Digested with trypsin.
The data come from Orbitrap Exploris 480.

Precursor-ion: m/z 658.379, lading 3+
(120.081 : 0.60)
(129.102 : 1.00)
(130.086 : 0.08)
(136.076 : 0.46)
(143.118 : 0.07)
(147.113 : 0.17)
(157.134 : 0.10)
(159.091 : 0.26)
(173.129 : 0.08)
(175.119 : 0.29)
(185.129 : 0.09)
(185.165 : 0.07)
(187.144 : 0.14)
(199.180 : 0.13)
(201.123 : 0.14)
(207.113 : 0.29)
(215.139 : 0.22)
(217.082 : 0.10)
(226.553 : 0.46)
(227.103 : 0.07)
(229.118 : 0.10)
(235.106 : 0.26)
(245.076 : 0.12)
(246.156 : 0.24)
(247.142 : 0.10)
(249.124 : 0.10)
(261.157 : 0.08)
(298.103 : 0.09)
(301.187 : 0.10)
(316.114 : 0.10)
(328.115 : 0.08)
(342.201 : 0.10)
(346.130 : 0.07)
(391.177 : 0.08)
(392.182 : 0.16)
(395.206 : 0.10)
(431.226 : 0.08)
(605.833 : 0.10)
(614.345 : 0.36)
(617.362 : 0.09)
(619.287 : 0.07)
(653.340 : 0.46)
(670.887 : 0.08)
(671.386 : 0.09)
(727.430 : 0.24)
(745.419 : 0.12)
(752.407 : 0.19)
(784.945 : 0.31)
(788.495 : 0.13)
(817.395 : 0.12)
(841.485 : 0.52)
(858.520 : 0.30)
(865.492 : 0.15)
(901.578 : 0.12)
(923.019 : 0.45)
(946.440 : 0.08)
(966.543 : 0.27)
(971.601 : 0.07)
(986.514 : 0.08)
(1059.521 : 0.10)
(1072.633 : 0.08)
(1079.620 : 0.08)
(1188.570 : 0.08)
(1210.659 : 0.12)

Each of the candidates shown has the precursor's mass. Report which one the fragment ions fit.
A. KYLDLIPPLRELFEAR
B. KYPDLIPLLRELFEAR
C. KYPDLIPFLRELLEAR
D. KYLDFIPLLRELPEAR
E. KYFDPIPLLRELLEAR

A, peptide KYLDLIPPLRELFEAR. In terms of matched b and y ions, the counts are 8 for A, 4 for B, 5 for C, 6 for D and 6 for E.

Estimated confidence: confident
Explained peaks:
| m/z | ion |
|---|---|
| 120.081 | imm F |
| 136.076 | imm Y |
| 175.119 | y1 |
| 246.156 | y2 |
| 342.201 | internal LDL |
| 392.182 | internal YLD |
| 605.833 | y10-NH3^2 |
| 614.345 | y10^2 |
| 670.887 | y11^2 |
| 671.386 | y11^2 isotope |
| 727.430 | y12^2 |
| 784.945 | y13^2 |
| 841.485 | y14^2 |
| 923.019 | y15^2 |
| 1210.659 | y10-NH3 |